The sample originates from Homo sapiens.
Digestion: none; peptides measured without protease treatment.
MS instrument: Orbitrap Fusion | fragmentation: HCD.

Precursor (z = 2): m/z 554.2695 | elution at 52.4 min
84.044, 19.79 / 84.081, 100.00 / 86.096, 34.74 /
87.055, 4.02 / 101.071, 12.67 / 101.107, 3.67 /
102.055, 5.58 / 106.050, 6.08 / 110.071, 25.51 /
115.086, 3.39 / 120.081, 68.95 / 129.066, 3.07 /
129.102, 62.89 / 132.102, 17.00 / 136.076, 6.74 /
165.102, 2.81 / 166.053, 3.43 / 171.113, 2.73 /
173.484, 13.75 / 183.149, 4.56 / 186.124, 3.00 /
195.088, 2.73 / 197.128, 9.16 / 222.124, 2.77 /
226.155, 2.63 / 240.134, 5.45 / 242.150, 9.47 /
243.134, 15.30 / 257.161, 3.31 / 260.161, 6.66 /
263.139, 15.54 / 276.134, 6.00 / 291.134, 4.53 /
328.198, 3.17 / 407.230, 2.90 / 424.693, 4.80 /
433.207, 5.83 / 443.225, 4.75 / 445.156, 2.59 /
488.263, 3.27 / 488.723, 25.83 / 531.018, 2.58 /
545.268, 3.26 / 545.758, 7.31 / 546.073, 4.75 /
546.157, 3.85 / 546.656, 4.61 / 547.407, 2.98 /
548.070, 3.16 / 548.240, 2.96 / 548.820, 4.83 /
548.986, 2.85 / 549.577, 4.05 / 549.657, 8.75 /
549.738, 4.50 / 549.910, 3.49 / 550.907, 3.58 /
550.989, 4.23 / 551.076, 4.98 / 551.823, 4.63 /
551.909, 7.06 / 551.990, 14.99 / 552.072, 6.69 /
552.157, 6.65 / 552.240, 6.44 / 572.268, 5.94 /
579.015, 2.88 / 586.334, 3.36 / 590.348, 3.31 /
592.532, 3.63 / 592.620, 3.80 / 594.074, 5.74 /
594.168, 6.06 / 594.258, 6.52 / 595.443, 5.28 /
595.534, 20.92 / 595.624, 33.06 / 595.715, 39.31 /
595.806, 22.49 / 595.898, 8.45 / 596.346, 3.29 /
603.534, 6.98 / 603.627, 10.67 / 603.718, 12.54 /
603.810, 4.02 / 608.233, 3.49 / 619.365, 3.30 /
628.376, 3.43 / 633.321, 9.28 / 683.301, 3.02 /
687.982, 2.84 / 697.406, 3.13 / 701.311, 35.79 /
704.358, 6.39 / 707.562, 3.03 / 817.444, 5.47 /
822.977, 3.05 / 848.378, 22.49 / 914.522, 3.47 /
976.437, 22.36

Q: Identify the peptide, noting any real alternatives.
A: KQADEEFQI
Posterior probability: 0.99

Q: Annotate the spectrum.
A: 84.044 is immonium E-H2O, 84.081 is immonium K-NH3, 86.096 is immonium L/I, 101.071 is immonium Q, 101.107 is a1, 102.055 is immonium E, 120.081 is immonium F, 132.102 is y1, 240.134 is b2-NH3, 242.150 is y2-H2O, 243.134 is y2-NH3, 257.161 is b2, 260.161 is y2, 328.198 is b3, 407.230 is y3, 424.693 is b7(2+), 443.225 is b4, 445.156 is internal ADEE, 488.723 is b8(2+), 545.268 is p-H2O(2+), 545.758 is p-NH3(2+), 572.268 is b5, 683.301 is b6-H2O, 701.311 is b6, 848.378 is b7, 976.437 is b8

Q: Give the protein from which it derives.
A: Dolichyl-diphosphooligosaccharide--protein glycosyltransferase subunit MAGT1 (MAGT1, Q9H0U3), residues 91 to 99.

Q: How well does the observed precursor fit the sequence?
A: The calculated m/z equals 554.2695; accordingly, the error equals 0.0 ppm.

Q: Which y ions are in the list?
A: y1, y2 and y3.

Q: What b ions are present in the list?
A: b2, b3, b4, b5, b6, b7 and b8.